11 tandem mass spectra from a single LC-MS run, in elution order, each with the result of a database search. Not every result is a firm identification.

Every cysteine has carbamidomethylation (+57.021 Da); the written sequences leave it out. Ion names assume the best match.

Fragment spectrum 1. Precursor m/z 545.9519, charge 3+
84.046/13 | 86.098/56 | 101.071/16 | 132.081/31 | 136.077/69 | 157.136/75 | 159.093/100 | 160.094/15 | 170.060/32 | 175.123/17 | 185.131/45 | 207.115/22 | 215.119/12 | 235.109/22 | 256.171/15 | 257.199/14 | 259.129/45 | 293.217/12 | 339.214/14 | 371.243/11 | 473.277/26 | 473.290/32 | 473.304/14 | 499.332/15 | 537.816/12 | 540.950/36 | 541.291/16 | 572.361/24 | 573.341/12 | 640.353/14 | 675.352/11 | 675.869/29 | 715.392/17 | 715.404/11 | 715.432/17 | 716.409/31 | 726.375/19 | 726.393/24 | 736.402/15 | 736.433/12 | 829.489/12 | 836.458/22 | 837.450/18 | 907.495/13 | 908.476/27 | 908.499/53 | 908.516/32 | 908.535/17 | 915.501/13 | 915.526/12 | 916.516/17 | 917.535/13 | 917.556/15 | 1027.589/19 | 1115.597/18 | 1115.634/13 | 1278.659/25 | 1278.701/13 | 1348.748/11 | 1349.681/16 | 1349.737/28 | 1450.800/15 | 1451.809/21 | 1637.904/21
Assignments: [(499.332, "y4"), (715.404, "y6"), (915.526, "y8"), (1348.748, "y12"), (86.098, "imm. L/I"), (101.071, "imm. Q"), (136.077, "imm. Y"), (159.093, "imm. W")]
Suggested sequence: WTAYAQSLTDRPVK
Estimated confidence: strong
Next best: none in contention

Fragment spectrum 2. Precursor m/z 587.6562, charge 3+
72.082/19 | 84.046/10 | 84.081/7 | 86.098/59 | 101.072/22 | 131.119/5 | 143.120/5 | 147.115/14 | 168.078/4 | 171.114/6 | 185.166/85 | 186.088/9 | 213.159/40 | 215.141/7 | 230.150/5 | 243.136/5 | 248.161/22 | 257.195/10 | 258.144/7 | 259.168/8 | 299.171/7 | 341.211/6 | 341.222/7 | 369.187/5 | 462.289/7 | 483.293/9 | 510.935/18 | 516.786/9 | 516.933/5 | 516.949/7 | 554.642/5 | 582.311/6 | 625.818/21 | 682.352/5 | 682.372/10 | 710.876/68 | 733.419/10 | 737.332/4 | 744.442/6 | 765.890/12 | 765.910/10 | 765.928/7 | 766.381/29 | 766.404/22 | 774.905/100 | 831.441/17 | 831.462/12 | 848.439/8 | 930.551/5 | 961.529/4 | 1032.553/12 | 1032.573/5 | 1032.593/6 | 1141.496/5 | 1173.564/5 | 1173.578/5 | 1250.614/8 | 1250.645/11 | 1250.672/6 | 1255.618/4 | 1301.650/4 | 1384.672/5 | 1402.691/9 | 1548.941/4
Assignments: [(147.115, "y1"), (248.161, "y2"), (462.289, "y4"), (733.419, "y6"), (848.439, "y7"), (961.529, "y8"), (1032.573, "y9"), (516.786, "y9^2+"), (582.311, "y10^2+"), (1250.645, "y11"), (625.818, "y11^2+"), (682.372, "y12^2+"), (710.876, "y13^2+"), (774.905, "y14^2+"), (831.441, "y15^2+"), (213.159, "b2"), (341.222, "b3"), (230.150, "y2-H2O"), (765.910, "y14-H2O^2+"), (766.404, "y14-NH3^2+"), (185.166, "a2"), (171.114, "int GL"), (186.088, "int QG"), (258.144, "int GLS"), (299.171, "int LQG"), (72.082, "imm. V"), (84.081, "imm. K-NH3"), (86.098, "imm. L/I"), (101.072, "imm. Q")]
Suggested sequence: VLQGLSMAIDRDTITK
Estimated confidence: very strong
Next best: none in contention

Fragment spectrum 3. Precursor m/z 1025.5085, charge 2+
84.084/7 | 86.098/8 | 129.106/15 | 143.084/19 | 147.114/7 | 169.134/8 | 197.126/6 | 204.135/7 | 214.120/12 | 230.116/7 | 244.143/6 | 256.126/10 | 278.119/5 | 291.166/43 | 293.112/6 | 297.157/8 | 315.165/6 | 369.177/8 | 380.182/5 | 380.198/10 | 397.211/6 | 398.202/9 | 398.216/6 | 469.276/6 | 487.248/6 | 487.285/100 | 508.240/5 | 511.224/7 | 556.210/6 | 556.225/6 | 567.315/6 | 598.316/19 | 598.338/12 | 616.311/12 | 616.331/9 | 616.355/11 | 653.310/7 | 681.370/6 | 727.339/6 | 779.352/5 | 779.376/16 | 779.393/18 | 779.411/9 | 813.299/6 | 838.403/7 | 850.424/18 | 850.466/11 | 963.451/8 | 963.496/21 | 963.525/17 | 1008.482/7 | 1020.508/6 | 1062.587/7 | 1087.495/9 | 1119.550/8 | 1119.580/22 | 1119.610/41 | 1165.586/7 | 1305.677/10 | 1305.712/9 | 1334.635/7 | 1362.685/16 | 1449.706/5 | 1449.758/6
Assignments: [(147.114, "y1"), (204.135, "y2"), (291.166, "y3"), (487.285, "y5"), (616.331, "y6"), (779.393, "y7"), (850.424, "y8"), (963.525, "y9"), (1062.587, "y10"), (1119.610, "y11"), (1305.677, "y12"), (1362.685, "y13"), (1449.758, "y14"), (143.084, "b2"), (214.120, "b3"), (315.165, "b4"), (1087.495, "b12"), (469.276, "y5-H2O"), (598.316, "y6-H2O"), (297.157, "b4-H2O"), (398.202, "b5-H2O"), (727.339, "b9-H2O"), (230.116, "int TQ"), (293.112, "int YE"), (86.098, "imm. L/I")]
Suggested sequence: AAATTQGSGWGVLAYEPVSGK
Estimated confidence: very strong
Next best: none in contention

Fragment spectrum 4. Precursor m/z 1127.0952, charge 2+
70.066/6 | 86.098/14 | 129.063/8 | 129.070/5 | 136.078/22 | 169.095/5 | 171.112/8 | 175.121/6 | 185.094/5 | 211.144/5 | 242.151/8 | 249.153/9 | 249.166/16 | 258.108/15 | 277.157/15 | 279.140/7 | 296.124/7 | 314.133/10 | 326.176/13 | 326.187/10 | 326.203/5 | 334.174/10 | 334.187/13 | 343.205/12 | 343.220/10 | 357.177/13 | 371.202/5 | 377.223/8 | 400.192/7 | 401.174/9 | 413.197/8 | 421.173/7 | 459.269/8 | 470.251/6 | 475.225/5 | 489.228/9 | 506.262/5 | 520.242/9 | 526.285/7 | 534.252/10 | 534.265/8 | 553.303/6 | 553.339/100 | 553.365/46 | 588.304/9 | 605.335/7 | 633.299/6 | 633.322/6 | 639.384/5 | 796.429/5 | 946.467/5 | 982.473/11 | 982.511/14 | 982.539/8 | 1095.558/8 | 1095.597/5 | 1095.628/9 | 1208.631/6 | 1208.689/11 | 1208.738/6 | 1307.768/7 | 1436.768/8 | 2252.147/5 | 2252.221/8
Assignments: [(175.121, "y1"), (343.205, "y3"), (553.339, "y5"), (796.429, "y7"), (982.511, "y8"), (1095.597, "y9"), (1208.689, "y10"), (1307.768, "y11"), (1436.768, "y12"), (277.157, "b2"), (334.174, "b3"), (534.252, "b5"), (633.322, "b6"), (946.467, "b9"), (326.187, "y3-NH3"), (506.262, "a5"), (242.151, "int LGA"), (258.108, "int GAE"), (296.124, "int PSE-H2O"), (314.133, "int PSE"), (357.177, "int GAEV"), (526.285, "int PSEVL"), (70.066, "imm. P"), (86.098, "imm. L/I"), (136.078, "imm. Y")]
Suggested sequence: YLGAEVPSEVLLWQDPLPAR
Estimated confidence: very strong
Next best: none in contention

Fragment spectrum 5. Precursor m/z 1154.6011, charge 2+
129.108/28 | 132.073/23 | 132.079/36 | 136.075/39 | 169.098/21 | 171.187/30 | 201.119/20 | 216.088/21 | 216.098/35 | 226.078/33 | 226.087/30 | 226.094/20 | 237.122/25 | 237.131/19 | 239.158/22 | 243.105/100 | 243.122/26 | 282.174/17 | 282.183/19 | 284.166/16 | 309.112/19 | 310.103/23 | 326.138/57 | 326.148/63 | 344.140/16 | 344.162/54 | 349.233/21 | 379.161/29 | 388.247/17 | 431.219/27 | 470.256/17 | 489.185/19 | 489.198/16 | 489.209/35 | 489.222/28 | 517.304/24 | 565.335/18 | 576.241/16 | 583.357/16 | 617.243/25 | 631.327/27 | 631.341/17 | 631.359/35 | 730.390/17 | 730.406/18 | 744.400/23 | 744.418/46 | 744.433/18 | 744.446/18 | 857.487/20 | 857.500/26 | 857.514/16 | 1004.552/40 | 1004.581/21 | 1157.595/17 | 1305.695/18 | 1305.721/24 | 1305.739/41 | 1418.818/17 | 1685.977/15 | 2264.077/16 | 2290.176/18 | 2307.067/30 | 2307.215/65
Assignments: [(517.304, "y4"), (631.341, "y5"), (744.418, "y6"), (857.514, "y7"), (1004.581, "y8"), (1305.739, "y11"), (1418.818, "y12"), (243.105, "b2"), (344.162, "b3"), (226.078, "b2-NH3"), (326.148, "b3-H2O"), (489.209, "b4-H2O"), (282.183, "int PAL"), (379.161, "int TYN"), (136.075, "imm. Y")]
Suggested sequence: NQTYNTPALSTLFLLNEQLK
Estimated confidence: strong
Next best: none in contention

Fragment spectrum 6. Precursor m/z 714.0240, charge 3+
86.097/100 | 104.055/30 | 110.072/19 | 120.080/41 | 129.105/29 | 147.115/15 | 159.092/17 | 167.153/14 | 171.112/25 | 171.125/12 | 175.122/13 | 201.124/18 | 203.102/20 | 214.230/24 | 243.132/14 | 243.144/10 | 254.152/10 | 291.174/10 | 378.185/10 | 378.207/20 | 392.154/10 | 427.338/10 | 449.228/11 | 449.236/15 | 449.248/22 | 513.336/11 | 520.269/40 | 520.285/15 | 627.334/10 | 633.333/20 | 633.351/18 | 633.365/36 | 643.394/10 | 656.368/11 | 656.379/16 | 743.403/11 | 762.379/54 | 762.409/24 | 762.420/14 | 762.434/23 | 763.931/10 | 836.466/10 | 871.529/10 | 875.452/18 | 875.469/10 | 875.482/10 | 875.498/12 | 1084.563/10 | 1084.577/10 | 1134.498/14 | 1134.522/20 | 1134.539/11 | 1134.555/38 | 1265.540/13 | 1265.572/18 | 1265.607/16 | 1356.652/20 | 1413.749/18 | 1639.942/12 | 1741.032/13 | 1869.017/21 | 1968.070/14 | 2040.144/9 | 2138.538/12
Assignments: [(147.115, "y1"), (449.236, "y5"), (520.269, "y6"), (633.351, "y7"), (762.409, "y8"), (875.482, "y9"), (656.379, "b5"), (743.403, "b6"), (1134.539, "b9"), (1265.572, "b10"), (86.097, "imm. L/I"), (104.055, "imm. M"), (120.080, "imm. F"), (159.092, "imm. W")]
Suggested sequence: KIDWISFEDMLELAASGSK
Estimated confidence: very strong
Next best: none in contention

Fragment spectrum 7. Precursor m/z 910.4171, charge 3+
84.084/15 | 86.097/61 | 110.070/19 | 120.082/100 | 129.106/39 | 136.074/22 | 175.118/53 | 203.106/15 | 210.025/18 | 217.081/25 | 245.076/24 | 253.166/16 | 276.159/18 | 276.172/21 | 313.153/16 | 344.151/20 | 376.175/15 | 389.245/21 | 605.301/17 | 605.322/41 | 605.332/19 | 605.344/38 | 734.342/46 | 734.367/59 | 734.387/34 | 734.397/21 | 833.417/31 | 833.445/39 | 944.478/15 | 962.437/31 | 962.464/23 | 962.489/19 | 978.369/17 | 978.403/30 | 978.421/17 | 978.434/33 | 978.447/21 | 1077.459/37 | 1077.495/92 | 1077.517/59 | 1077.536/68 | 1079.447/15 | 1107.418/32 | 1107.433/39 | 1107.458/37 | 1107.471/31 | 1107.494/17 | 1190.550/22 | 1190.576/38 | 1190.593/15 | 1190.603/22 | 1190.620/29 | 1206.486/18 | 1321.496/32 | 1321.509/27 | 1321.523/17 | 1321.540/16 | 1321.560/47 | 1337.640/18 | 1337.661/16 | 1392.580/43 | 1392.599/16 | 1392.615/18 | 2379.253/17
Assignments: [(175.118, "y1"), (276.172, "y2"), (389.245, "y3"), (605.322, "y5"), (734.367, "y6"), (833.445, "y7"), (962.489, "y8"), (1077.495, "y9"), (1190.593, "y10"), (1337.661, "y11"), (734.342, "b6"), (978.421, "b8"), (1107.458, "b9"), (1321.560, "b11"), (1392.599, "b12"), (944.478, "y8-H2O"), (253.166, "b2-NH3"), (86.097, "imm. L/I"), (120.082, "imm. F"), (136.074, "imm. Y")]
Suggested sequence: LREGYDEDEVDAFLDEVESELTR
Estimated confidence: very strong
Next best: none in contention

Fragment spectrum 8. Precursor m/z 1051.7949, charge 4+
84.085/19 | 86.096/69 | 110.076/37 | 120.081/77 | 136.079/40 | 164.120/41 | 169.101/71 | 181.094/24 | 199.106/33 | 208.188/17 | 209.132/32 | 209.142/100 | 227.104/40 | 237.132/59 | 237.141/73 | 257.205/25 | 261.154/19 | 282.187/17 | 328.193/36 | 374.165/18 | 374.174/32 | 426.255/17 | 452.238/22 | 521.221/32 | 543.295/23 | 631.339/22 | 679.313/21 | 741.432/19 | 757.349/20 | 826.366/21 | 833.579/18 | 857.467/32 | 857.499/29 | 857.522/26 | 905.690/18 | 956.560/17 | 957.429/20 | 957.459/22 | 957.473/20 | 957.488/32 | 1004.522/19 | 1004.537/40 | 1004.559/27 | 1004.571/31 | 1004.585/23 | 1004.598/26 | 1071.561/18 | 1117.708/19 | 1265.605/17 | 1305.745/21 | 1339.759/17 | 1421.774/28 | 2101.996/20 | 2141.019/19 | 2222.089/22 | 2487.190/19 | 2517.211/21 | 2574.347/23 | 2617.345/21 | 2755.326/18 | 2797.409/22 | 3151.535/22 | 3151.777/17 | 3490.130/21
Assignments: [(631.339, "y5"), (857.499, "y7"), (1004.571, "y8"), (1305.745, "y11"), (237.132, "b2"), (757.349, "b6"), (957.488, "b8"), (2517.211, "b22"), (2222.089, "b20-H2O"), (209.142, "a2"), (86.096, "imm. L/I"), (120.081, "imm. F")]
Suggested sequence: HVPEFFSLPTAIDNSLKNQTYNTPALSTLFLLNEQLK
Estimated confidence: weak
Next best: none in contention

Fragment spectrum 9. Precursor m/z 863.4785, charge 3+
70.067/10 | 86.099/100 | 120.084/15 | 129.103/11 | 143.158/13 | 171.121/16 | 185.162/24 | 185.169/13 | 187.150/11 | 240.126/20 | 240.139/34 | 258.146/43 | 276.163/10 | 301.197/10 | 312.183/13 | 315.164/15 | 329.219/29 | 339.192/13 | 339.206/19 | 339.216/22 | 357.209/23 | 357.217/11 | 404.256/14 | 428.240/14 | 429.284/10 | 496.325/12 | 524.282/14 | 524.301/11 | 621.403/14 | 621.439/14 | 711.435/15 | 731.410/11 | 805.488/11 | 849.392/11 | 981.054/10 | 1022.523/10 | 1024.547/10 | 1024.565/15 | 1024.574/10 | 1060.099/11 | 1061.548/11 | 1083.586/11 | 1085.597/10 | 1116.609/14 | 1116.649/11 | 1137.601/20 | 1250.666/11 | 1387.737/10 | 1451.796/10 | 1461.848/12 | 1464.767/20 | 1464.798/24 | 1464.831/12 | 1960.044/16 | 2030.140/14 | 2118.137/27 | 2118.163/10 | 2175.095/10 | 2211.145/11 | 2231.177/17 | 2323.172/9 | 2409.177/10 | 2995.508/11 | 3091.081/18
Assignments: [(404.256, "y3"), (1137.601, "y9"), (1250.666, "y10"), (1464.798, "y12"), (981.054, "y18^2+"), (1024.565, "y19^2+"), (1060.099, "y20^2+"), (1116.609, "y21^2+"), (258.146, "b3"), (357.217, "b4"), (129.103, "y1-H2O"), (2030.140, "y19-H2O"), (240.139, "b3-H2O"), (339.206, "b4-H2O"), (329.219, "a4"), (86.099, "imm. L/I")]
Suggested sequence: LGSVIASGIGGVITLLDQYDVLKEK
Estimated confidence: strong
Next best: none in contention

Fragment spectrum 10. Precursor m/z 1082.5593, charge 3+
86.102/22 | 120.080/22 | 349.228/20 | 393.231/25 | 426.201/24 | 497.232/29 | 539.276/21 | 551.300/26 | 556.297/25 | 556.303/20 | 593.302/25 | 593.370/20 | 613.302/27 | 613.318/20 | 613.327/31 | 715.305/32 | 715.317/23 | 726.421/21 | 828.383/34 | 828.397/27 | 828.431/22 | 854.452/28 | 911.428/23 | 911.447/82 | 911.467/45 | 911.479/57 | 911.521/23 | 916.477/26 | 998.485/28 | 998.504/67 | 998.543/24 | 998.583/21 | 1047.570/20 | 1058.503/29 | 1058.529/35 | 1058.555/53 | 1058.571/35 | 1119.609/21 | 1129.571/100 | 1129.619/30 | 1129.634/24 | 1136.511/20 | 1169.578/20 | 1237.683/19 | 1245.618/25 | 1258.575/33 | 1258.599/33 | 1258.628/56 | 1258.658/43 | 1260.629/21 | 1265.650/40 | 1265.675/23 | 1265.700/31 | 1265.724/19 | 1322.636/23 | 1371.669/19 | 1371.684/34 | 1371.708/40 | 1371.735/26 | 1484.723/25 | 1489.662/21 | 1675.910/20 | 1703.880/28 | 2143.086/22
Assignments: [(393.231, "y3"), (556.297, "y4"), (613.302, "y5"), (854.452, "y7"), (911.479, "y8"), (1058.529, "y9"), (1129.571, "y10"), (1258.628, "y11"), (1371.708, "y12"), (1047.570, "y19^2+"), (715.317, "b7"), (828.397, "b8"), (998.504, "b10"), (1265.675, "b13"), (1260.629, "b25^2+"), (1237.683, "a13"), (426.201, "int PAQE"), (497.232, "int PAQEA"), (120.080, "imm. F")]
Suggested sequence: DKGDLDALAVGPLPAQEAILEAFGQLGYAFR
Estimated confidence: very strong
Next best: none in contention

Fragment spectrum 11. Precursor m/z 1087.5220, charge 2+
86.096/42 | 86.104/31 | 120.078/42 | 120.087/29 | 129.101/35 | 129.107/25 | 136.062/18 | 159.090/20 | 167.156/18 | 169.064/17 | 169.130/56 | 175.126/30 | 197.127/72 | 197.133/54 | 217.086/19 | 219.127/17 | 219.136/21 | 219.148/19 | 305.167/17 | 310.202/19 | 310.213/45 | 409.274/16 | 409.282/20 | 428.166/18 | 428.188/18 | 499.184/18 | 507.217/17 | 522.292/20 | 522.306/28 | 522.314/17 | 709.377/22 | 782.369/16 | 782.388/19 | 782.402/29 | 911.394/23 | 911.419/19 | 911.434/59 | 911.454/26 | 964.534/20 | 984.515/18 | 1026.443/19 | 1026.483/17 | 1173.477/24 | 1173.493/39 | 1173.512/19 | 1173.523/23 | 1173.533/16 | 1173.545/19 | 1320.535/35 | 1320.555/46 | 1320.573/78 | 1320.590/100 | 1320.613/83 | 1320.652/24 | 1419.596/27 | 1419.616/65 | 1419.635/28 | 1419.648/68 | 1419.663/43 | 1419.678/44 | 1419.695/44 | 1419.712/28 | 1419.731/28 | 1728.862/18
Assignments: [(522.306, "y4"), (782.388, "y6"), (911.434, "y7"), (1026.443, "y8"), (1173.523, "y9"), (1320.590, "y10"), (1419.663, "y11"), (1728.862, "y14"), (86.096, "imm. L/I"), (120.078, "imm. F")]
Suggested sequence: ASEGTPVIVFFDEMESLFR
Estimated confidence: strong
Next best: none in contention

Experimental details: The sample was prepared from Streptomyces globisporus. Experimental condition: material: mycelium; setting: rhizosphere isolate of wild medicinal plants; medium: ISP-4 broth; time: 3 days growth; extract: intracellular proteins, tryptic digest. The protease here was trypsin. Note that the instrument was TripleTOF 5600.